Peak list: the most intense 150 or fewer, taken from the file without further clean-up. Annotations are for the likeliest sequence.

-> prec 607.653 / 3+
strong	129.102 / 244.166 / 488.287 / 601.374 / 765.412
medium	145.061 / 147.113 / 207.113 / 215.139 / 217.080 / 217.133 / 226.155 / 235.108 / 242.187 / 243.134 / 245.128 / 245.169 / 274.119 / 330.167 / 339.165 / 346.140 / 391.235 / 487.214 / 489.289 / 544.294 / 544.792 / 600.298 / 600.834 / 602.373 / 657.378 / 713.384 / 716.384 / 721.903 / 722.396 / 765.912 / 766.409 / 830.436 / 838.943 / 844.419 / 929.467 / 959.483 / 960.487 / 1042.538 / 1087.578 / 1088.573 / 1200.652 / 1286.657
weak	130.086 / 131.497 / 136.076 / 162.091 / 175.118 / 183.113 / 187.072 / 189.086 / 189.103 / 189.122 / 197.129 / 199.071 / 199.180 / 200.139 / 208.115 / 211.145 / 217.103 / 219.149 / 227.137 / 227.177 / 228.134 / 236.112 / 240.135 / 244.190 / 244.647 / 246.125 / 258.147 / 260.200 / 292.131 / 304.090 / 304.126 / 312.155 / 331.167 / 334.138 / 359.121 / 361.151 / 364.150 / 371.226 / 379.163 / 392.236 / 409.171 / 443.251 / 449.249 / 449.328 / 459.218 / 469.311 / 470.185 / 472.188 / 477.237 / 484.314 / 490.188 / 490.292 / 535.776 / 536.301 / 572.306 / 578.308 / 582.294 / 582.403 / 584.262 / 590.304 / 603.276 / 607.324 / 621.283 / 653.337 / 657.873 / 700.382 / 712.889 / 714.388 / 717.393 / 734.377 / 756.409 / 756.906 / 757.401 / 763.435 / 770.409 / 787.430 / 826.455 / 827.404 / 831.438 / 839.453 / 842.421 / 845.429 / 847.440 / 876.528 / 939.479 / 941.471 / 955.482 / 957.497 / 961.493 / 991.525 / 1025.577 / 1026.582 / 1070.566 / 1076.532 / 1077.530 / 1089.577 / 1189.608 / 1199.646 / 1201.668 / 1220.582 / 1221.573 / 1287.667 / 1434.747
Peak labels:
129.102	y1-H2O
130.086	y1-NH3
145.061	b2
147.113	y1
189.086	internal SE-CO
199.071	internal SE-H2O
199.180	internal LL-CO
207.113	internal SF-CO
208.115	internal SF-CO isotope
211.145	internal IP
215.139	internal EL-CO
217.080	internal SE
217.133	internal PF-CO
226.155	y2-H2O
227.137	y2-NH3
227.177	internal LL
235.108	internal SF
236.112	internal SF isotope
240.135	internal KE-H2O
242.187	internal LK
243.134	internal EL
244.166	y2
244.647	y4++
245.128	internal PF
258.147	internal KE
274.119	b3-H2O
292.131	b3
312.155	internal SEL-H2O
330.167	internal SEL
331.167	internal SEL isotope
346.140	internal FSE-H2O
359.121	internal END
361.151	b4-H2O
364.150	internal FSE
371.226	internal LKE
379.163	b4
391.235	y3
392.236	y3 isotope
443.251	internal SELL
477.237	internal FSEL
484.314	internal ELLK
487.214	internal KEND
488.287	y4
489.289	y4 isotope
490.188	b5-H2O
490.292	y4 2nd isotope
535.776	y9-NH3++
544.294	y9++
544.792	y9++ isotope
600.834	y10++
601.374	y5
602.373	y5 isotope
603.276	b6-H2O
621.283	b6
657.378	y11++
712.889	y12-H2O++
713.384	y12-NH3++
721.903	y12++
734.377	b7
756.409	y13-H2O++
756.906	y13-NH3++
757.401	y13-NH3++ isotope
765.412	y13++
765.912	y13++ isotope
766.409	y13++ 2nd isotope
830.436	y7
831.438	y7 isotope
838.943	y14++
941.471	y8-H2O
959.483	y8
960.487	y8 isotope
961.493	y8 2nd isotope
991.525	b9
1070.566	y9-NH3
1087.578	y9
1088.573	y9 isotope
1089.577	y9 2nd isotope
1200.652	y10
1220.582	b11
Hits: {"GSFSELLKENDIPFPK": "99%"}
PTMs: none; Elemental formula: C84H129N19O26; Matched intensity: 78%; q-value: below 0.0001; Neutral mass: 1819.937 Da

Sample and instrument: Taxonomy: Maribacter sp. MAR_2009_72. The peptides come from proteins digested with trypsin. Setup: Q Exactive HF, HCD.